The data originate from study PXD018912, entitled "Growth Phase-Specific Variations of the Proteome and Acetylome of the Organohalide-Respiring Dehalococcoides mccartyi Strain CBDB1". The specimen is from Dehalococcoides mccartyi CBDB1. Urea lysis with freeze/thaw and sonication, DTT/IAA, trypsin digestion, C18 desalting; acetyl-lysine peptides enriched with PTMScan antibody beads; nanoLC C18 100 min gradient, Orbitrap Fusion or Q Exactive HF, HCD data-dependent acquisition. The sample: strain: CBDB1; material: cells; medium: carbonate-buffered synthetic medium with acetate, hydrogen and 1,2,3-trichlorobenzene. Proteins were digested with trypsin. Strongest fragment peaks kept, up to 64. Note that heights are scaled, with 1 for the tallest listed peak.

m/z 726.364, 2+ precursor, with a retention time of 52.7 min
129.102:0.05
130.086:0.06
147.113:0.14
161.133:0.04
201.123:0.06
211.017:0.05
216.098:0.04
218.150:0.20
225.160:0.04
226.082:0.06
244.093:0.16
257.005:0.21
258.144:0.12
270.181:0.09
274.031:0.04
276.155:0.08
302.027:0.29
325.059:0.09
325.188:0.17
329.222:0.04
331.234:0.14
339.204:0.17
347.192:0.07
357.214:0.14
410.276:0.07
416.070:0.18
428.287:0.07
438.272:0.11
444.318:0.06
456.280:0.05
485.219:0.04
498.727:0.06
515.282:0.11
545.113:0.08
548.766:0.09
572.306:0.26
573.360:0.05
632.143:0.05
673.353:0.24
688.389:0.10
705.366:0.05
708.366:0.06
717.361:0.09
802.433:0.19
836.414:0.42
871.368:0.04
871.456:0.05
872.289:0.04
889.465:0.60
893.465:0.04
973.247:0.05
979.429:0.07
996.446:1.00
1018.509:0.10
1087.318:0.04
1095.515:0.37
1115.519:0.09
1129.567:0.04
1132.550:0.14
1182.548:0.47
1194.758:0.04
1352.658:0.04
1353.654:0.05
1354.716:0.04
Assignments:
y1+ +K	147.113
y2+ +E	276.155
y3+ +A	347.192
y5+ +PA	515.282
y6+ +G	572.306
y7+ +T	673.353
y8+ +Y	836.414
y9+ +C(cam)	996.446
y9++	498.727
y10+ +V	1095.515
y11+ +S	1182.548
y13+ +GL	1352.658
b3+ +VGL	270.181
b4+ +S	357.214
b5+ +V	456.280
y1-NH3+	130.086
y2-H2O+	258.144
y9-NH3+	979.429
b4-H2O+	339.204
b5-H2O+	438.272
a2+	129.102
a5+	428.287
p-H2O++	717.361
LS internal	201.123
y13+ isotope	1353.654
First choice: VGLSVC(cam)YTGPAAEK, 99%
Mods: carbamidomethylation on C6
Theoretical neutral mass: 1450.7126 Da
Source protein: Branched-chain amino acid ABC transporter,periplasmic amino acid-binding protein (cbdbA896, A0A916KMG3)
Organism: Dehalococcoides mccartyi
Neutral mass: 1450.713 Da